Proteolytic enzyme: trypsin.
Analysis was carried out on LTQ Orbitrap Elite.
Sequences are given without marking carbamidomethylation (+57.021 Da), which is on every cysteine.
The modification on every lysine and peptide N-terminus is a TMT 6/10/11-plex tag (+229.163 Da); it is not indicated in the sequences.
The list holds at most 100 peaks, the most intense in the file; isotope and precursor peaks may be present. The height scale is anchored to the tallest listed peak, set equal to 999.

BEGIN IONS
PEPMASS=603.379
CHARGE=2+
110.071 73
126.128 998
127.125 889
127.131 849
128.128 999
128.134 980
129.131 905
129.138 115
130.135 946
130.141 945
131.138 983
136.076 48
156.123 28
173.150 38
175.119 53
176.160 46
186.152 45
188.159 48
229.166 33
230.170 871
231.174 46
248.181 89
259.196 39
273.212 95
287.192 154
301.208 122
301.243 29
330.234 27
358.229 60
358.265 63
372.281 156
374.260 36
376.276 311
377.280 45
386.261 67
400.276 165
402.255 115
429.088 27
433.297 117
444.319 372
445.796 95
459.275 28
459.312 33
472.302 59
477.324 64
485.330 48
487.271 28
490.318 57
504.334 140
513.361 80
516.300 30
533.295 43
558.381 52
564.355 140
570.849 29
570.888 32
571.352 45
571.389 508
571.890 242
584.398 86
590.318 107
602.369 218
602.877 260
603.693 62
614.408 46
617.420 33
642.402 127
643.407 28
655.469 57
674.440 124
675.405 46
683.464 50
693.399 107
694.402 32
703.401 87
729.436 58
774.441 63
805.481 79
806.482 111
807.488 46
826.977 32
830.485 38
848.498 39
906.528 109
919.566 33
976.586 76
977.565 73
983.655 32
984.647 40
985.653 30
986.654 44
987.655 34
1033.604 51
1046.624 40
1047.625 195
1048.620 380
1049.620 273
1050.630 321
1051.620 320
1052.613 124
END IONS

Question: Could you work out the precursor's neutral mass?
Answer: The m/z less the proton mass (1.00728), all multiplied by 2, is 1204.743 Da.

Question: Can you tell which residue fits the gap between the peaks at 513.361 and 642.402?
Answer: The step is 129.041; glutamate (E) has residue mass 129.043 and matches it.

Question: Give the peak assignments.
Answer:
| m/z | ion |
|---|---|
| 376.276 | y1 +K |
| 477.324 | y2 +T |
| 564.355 | y3 +S |
| 693.399 | y4 +E |
| 806.482 | y5 +L |
| 919.566 | y6 +I |
| 287.192 | b1 +G |
| 400.276 | b2 +I |
| 513.361 | b3 +L |
| 642.402 | b4 +E |
| 729.436 | b5 +S |
| 830.485 | b6 +T |
| 358.265 | y1-H2O |
| 459.312 | y2-H2O |
| 259.196 | a1 |
| 372.281 | a2 |
| 614.408 | a4 |
| 230.170 | intact tag |
| 126.128 | reporter ion |
| 127.125 | reporter ion |
| 127.131 | reporter ion |
| 128.128 | reporter ion |
| 128.134 | reporter ion |
| 129.131 | reporter ion |
| 129.138 | reporter ion |
| 130.135 | reporter ion |
| 130.141 | reporter ion |
| 131.138 | reporter ion |
| 231.174 | intact tag isotope |
| 377.280 | y1 isotope |
| 643.407 | b4 isotope |
| 694.402 | y4 isotope |
| 807.488 | y5 isotope |

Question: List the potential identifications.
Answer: GILESTK
P(correct): 0.99
Alternatives: none

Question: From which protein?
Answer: ATP-dependent (S)-NAD(P)H-hydrate dehydratase (Naxd, D4AAT7), residues 162 to 168.